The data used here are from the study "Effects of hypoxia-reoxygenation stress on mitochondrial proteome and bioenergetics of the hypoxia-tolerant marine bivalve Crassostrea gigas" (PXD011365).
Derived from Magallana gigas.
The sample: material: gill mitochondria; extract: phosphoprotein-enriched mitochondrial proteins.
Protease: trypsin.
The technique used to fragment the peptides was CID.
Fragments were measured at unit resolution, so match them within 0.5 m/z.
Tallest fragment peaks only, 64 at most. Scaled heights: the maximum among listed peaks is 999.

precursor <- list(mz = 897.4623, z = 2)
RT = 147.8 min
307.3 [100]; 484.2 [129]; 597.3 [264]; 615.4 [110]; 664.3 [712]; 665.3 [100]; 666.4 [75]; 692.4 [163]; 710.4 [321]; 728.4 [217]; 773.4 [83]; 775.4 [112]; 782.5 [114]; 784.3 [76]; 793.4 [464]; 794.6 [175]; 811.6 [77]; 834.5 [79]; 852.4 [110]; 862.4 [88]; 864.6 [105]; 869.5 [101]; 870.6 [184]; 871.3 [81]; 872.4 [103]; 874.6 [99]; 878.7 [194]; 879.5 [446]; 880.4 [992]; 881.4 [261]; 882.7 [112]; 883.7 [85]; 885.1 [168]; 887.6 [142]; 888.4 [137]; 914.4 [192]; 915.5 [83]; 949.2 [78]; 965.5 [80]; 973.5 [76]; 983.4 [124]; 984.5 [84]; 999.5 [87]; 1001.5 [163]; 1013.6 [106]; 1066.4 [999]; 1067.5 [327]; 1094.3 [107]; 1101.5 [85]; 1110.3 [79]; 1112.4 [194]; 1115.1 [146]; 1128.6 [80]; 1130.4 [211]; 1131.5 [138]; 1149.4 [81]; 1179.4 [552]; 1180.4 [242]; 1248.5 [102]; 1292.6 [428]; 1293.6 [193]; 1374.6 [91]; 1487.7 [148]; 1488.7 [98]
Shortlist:
* ETTGILLWSEPFIC(cam)K	99%
Modified residues: carbamidomethylation on C14
Molecular formula: C83H128N18O24S
Monoisotopic mass: 1792.9070 Da
Error: +1.7 ppm
Bond coverage: 9 of 14
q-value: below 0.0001
Taxon: Magallana gigas
Neutral mass: 1792.910 Da
Order taken from the database: E1-T2, T3-I5, P11-F12, C14-K15
Fragment annotation:
664.3  y_5
793.4  y_6
880.4  y_7
1066.4  y_8
1179.4  y_9
1292.6  y_10
782.5  y_13^2
615.4  b_6
728.4  b_7
914.4  b_8
1001.5  b_9
1130.4  b_10
1374.6  b_12
1487.7  b_13
775.4  y_6-H2O
484.2  b_5-H2O
597.3  b_6-H2O
710.4  b_7-H2O
983.4  b_9-H2O
1112.4  b_10-H2O
973.5  a_9
665.3  y_5 iso1
794.6  y_6 iso1
881.4  y_7 iso1
915.5  b_8 iso1
984.5  b_9-H2O iso1
1067.5  y_8 iso1
1131.5  b_10 iso1
1180.4  y_9 iso1
1293.6  y_10 iso1
1488.7  b_13 iso1